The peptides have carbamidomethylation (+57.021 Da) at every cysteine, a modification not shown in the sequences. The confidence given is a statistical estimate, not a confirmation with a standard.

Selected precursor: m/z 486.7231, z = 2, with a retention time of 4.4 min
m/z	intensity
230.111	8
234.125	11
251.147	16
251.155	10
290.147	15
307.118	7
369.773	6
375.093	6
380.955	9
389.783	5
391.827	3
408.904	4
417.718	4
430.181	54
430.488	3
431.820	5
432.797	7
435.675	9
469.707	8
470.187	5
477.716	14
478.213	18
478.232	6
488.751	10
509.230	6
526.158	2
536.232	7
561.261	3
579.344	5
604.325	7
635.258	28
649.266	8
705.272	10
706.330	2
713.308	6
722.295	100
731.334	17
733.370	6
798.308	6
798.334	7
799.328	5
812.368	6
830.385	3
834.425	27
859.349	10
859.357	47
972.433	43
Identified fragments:
290.147 y2+
635.258 y5+
722.295 y6+
859.357 y7+
430.181 y7++
251.147 b2+
798.334 b7+
705.272 y6-NH3+
477.716 p-H2O++
478.213 p-NH3++
972.433 p+
First choice: LHSESEDR, very high
Modified residues: none | Formula: C38H61N13O17 | Monoisotopic mass: 971.4308 Da | Precursor mass error: +0.8 ppm | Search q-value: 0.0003 | From protein: PspA/IM30 family regulatory protein (CCNA_02447, A0A0H3CC43) | Protein's organism: Caulobacter vibrioides | Precursor neutral mass: 971.432 Da | Order not fixed by the main ion series: E4-E6

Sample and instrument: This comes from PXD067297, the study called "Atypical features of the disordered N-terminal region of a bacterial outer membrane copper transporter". Sample: Caulobacter vibrioides NA1000. Conditions of this sample: strain: NA1000; medium: PYE. The protein sample was treated with trypsin for digestion. The spectra were recorded on timsTOF Pro.